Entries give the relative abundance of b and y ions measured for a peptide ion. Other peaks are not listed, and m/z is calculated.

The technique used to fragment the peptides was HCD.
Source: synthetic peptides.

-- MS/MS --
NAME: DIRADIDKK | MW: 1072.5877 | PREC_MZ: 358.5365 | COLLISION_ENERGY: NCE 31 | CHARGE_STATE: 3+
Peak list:
138.108, 6 = y2++;
147.113, 77 = y1;
193.113, 5 = b3++;
229.118, 17 = b2;
252.163, 19 = y4++;
275.208, 49 = y2;
286.145, 6 = b5++;
385.219, 15 = b3;
390.235, 48 = y3;
423.246, 30 = y7++;
456.257, 41 = b4;
479.788, 11 = y8++;
503.319, 12 = y4;
571.283, 100 = b5;
618.346, 5 = y5;
684.367, 13 = b6;
799.394, 5 = b7

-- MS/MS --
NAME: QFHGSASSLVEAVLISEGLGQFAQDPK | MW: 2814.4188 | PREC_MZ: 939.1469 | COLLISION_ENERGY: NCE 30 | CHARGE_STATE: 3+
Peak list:
147.113, 3 = y1;
244.166, 81 = y2;
276.134, 2 = b2;
359.193, 20 = y3;
458.220, 15 = b9++;
487.251, 12 = y4;
507.754, 20 = b10++;
558.288, 25 = y5;
572.275, 70 = b11++;
607.794, 100 = b12++;
628.284, 3 = b6;
657.328, 45 = b13++;
705.357, 22 = y6;
713.870, 17 = b14++;
770.412, 2 = b15++;
802.348, 5 = b8;
813.928, 2 = b16++;
833.415, 15 = y7;
890.437, 53 = y8;
915.432, 17 = b9;
1003.521, 11 = y9;
1014.500, 14 = b10;
1060.542, 40 = y10;
1143.543, 8 = b11;
1189.585, 13 = y11;
1214.580, 19 = b12;
1276.617, 30 = y12;
1313.648, 15 = b13;
1389.701, 12 = y13;
1426.733, 9 = b14;
1502.785, 3 = y14;
1539.817, 3 = b15

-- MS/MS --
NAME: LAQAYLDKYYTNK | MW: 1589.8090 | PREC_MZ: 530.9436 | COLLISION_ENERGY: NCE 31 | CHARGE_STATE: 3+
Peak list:
147.113, 25 = y1;
185.128, 64 = b2;
261.156, 24 = y2;
313.187, 12 = b3;
344.669, 1 = y5++;
362.203, 25 = y3;
384.224, 6 = b4;
408.716, 8 = y6++;
466.230, 10 = y7++;
522.772, 26 = y8++;
525.267, 32 = y4;
547.287, 4 = b5;
604.303, 40 = y9++;
639.822, 72 = y10++;
688.330, 32 = y5;
703.851, 62 = y11++;
722.859, 8 = b12++;
739.370, 100 = y12++;
816.425, 25 = y6;
931.452, 32 = y7;
1044.536, 26 = y8;
1207.599, 18 = y9;
1278.636, 15 = y10

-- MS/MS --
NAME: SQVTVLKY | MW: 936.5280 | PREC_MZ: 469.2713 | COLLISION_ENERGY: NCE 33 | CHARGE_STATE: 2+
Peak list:
182.081, 23 = y1;
216.098, 100 = b2;
310.176, 46 = y2;
315.166, 11 = b3;
416.214, 4 = b4;
423.260, 23 = y3;
515.282, 1 = b5;
522.329, 8 = y4;
623.376, 23 = y5;
722.445, 26 = y6

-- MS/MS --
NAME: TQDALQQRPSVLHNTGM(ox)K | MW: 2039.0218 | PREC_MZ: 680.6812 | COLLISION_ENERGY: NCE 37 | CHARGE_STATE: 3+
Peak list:
147.113, 22 = y1;
230.114, 100 = b2;
294.148, 19 = y2;
345.140, 69 = b3;
351.170, 31 = y3;
352.163, 9 = y6++;
416.178, 18 = b4;
452.217, 26 = y4;
458.239, 5 = y8++;
566.260, 31 = y5;
628.332, 8 = y11++;
692.362, 9 = y12++;
703.319, 25 = y6;
756.391, 21 = y13++;
812.933, 16 = y14++;
848.452, 26 = y15++;
905.965, 38 = y16++;
1099.556, 10 = y10